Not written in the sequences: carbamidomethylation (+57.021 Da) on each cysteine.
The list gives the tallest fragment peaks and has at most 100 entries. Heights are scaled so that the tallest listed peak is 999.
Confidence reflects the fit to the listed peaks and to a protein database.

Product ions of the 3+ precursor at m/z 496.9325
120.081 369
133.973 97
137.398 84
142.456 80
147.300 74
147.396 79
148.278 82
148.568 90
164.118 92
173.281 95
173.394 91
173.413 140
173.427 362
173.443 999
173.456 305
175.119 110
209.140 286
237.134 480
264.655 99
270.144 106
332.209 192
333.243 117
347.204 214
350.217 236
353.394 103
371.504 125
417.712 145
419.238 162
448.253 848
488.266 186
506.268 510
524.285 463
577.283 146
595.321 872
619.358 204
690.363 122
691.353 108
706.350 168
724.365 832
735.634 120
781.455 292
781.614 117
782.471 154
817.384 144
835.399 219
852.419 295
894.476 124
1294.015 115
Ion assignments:
175.12,y1+ +R
347.20,y3+ +AT
448.25,y4+ +T
595.32,y5+ +F
724.37,y6+ +E
852.42,y7+ +Q
237.13,b2+ +HV
350.22,b3+ +L
524.29,b5+ +SS
894.48,b8+ +LQE
706.35,y6-H2O+
835.40,y7-NH3+
417.71,y7-H2O++
332.21,b3-H2O+
419.24,b4-H2O+
506.27,b5-H2O+
619.36,b6-H2O+
209.14,a2+
120.08,immonium F
ID: HVLSSLQEFTATR
Confidence in the match: firm
Mass error: +1.6 ppm
Share of listed intensity explained: 59%
Cleavages seen: 9 of 12
Source protein: Centrosomal protein of 72 kDa (Cep72, Q9D3R3)
Protein positions: 451-463
Species: Mus musculus

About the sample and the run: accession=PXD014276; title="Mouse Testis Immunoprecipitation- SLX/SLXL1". organism=Mus musculus. Sample details: material: testis lysate; treatment: SLX/SLXL1 antibody immunoprecipitation. The protease used was trypsin. Fragmentation method: HCD.